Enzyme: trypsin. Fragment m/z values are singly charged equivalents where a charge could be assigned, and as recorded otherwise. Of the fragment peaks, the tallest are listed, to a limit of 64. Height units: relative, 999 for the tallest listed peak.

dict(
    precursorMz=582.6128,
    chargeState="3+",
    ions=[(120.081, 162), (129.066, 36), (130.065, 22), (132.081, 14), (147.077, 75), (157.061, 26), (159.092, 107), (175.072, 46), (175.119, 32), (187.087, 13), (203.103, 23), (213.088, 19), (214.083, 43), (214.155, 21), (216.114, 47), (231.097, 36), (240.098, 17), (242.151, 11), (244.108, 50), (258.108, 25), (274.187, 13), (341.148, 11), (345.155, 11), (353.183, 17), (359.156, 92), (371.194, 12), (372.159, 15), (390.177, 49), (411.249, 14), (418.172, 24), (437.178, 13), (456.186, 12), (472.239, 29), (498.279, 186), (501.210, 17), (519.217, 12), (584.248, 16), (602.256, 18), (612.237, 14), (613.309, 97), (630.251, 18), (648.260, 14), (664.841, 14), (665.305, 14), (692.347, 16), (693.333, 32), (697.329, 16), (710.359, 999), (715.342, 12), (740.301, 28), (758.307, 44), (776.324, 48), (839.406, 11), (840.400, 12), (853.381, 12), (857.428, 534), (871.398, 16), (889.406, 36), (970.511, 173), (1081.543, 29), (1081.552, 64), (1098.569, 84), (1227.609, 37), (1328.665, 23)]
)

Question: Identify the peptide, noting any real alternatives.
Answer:
#1 SSGWTEQIFPDSHVR (0.99)

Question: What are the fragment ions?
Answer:
120.081,F immonium
147.077,a2
157.061,b2-H2O
159.092,W immonium
175.072,b2
175.119,y1
203.103,int TE-CO
213.088,int PD
214.083,b3-H2O
214.155,int QI-CO
216.114,int GW-CO
231.097,int TE
240.098,int EQ-H2O
242.151,int QI
244.108,int GW
258.108,int EQ
274.187,y2
341.148,int TEQ-H2O
345.155,int GWT
353.183,int EQI-H2O
359.156,int TEQ
371.194,int EQI
390.177,a4
411.249,y3
418.172,b4
437.178,int PDSH
472.239,int TEQI
498.279,y4
501.210,b5-H2O
519.217,b5
613.309,y5
630.251,b6-H2O
648.260,b6
664.841,y11++
692.347,y6-H2O
693.333,y6-NH3
710.359,y6
758.307,b7-H2O
776.324,b7
839.406,y7-H2O
840.400,y7-NH3
857.428,y7
871.398,b8-H2O
889.406,b8
970.511,y8
1081.543,y9-NH3
1098.569,y9
1227.609,y10
1328.665,y11

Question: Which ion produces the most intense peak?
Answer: The identity of the m/z 710.359 peak is y6: the last 6 residues (PDSHVR), charge 1+.

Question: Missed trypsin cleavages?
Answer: No missed sites.

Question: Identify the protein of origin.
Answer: Non-lysosomal glucosylceramidase (LOC113497787, A0A7E5VY89, Trichoplusia ni), residues 806 to 820.

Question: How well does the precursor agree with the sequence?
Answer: The computed m/z is 582.6129; the error is therefore -0.2 ppm.